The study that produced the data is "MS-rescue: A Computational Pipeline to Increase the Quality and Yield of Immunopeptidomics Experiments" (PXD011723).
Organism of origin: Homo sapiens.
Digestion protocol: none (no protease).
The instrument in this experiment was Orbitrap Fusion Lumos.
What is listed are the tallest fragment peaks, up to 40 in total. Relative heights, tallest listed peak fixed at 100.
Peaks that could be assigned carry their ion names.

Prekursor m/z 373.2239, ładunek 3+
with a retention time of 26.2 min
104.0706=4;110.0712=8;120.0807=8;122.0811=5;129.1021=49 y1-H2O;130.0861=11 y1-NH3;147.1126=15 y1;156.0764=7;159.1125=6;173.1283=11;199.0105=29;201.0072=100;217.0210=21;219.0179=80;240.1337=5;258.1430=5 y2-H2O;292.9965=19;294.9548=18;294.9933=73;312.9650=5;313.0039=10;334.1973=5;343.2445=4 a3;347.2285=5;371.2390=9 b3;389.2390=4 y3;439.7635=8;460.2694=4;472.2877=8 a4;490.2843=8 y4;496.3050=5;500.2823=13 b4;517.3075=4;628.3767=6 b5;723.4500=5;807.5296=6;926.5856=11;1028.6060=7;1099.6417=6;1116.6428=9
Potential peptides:
1. RTLEKTLEK (prob. 90%)
PTMs: none
Chemical formula: C48H88N14O16
Calculated monoisotopic mass: 1116.6503 Da
Explained intensity: 22%
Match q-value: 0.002
Protein match: Leucine-rich repeat and coiled-coil domain-containing protein 1 (LRRCC1, Q9C099)
Organism: Homo sapiens
Precursor neutral mass: 1116.650 Da